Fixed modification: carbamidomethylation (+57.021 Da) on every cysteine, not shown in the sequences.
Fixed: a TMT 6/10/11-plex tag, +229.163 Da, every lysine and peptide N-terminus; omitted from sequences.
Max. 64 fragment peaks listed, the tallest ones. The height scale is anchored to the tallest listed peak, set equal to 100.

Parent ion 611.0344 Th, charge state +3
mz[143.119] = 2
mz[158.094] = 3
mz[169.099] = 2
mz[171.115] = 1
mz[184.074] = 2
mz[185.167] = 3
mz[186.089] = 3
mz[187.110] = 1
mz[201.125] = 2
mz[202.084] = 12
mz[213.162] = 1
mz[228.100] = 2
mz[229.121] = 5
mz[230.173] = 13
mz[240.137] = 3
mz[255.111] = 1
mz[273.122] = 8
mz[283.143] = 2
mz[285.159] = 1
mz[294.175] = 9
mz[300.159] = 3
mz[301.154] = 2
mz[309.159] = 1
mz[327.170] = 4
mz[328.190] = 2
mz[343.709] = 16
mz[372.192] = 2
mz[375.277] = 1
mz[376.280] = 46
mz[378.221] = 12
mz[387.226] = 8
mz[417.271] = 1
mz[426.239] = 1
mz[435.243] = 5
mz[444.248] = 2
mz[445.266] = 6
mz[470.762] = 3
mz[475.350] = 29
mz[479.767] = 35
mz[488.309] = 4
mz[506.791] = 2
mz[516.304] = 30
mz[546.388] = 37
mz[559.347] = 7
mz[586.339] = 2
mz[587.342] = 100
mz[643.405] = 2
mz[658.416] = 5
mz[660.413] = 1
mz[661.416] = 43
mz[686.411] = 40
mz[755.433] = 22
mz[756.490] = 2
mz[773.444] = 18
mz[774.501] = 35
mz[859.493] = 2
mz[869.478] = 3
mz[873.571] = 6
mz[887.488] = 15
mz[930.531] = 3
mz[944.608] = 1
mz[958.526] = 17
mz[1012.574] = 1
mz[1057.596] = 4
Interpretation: GGTAAVSNAVIDAVK
ID confidence: secure
Lower-ranked matches: none close
PTMs: only the fixed ones
Molecular formula: C74[13C]8H141N19[15N]2O25
Monoisotopic mass: 1830.0617 Da
Precursor mass error: +10.8 ppm
Backbone bonds with an ion: 12 of 14
From protein: Putative cell wall binding repeat 2-containing protein (Dhaf_4483, B8FWI6)
Neutral mass: 1830.081 Da
Peptide ends: one end was not made by the enzyme
Order not shown by the fragments: G1-T3
Peak annotations:
mz[143.119] = 2 [AV-CO internal]
mz[158.094] = 3 [NA-CO internal]
mz[169.099] = 2 [VS-H2O internal]
mz[171.115] = 1 [AV internal]
mz[184.074] = 2 [SN-H2O internal]
mz[185.167] = 3 [VI-CO internal]
mz[186.089] = 3 [NA internal]
mz[187.110] = 1 [VS internal]
mz[201.125] = 2 [ID-CO internal]
mz[202.084] = 12 [SN internal]
mz[213.162] = 1 [VI internal]
mz[228.100] = 2 [n/a]
mz[229.121] = 5 [ID internal]
mz[230.173] = 13 [intact tag]
mz[240.137] = 3 [n/a]
mz[255.111] = 1 [SNA-H2O internal]
mz[273.122] = 8 [SNA internal]
mz[283.143] = 2 [VSN-H2O internal]
mz[285.159] = 1 [NAV internal]
mz[294.175] = 9 [n/a]
mz[300.159] = 3 [IDA internal]
mz[301.154] = 2 [VSN internal]
mz[309.159] = 1 [n/a]
mz[327.170] = 4 [n/a]
mz[328.190] = 2 [VID internal]
mz[343.709] = 16 [n/a]
mz[372.192] = 2 [AVSN internal]
mz[375.277] = 1 [n/a]
mz[376.280] = 46 [y_1]
mz[378.221] = 12 [n/a]
mz[387.226] = 8 [n/a]
mz[417.271] = 1 [a_3]
mz[426.239] = 1 [n/a]
mz[435.243] = 5 [n/a]
mz[444.248] = 2 [n/a]
mz[445.266] = 6 [b_3]
mz[470.762] = 3 [n/a]
mz[475.350] = 29 [y_2]
mz[479.767] = 35 [n/a]
mz[488.309] = 4 [a_4]
mz[506.791] = 2 [n/a]
mz[516.304] = 30 [b_4]
mz[546.388] = 37 [y_3]
mz[559.347] = 7 [a_5]
mz[586.339] = 2 [n/a]
mz[587.342] = 100 [b_5]
mz[643.405] = 2 [y_4-H2O]
mz[658.416] = 5 [a_6]
mz[660.413] = 1 [n/a]
mz[661.416] = 43 [y_4]
mz[686.411] = 40 [b_6]
mz[755.433] = 22 [b_7-H2O]
mz[756.490] = 2 [y_5-H2O]
mz[773.444] = 18 [b_7]
mz[774.501] = 35 [y_5]
mz[859.493] = 2 [a_8]
mz[869.478] = 3 [b_8-H2O]
mz[873.571] = 6 [y_6]
mz[887.488] = 15 [b_8]
mz[930.531] = 3 [a_9]
mz[944.608] = 1 [y_7]
mz[958.526] = 17 [b_9]
mz[1012.574] = 1 [n/a]
mz[1057.596] = 4 [b_10]

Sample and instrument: Sample species: Desulfitobacterium hafniense DCB-2. Experimental condition: strain: DCB-2; material: cells; extract: OFF-Gel peptide fraction; fraction: 07. Digestion protease: trypsin. Which instrument and fragmentation? Orbitrap Fusion Lumos and HCD.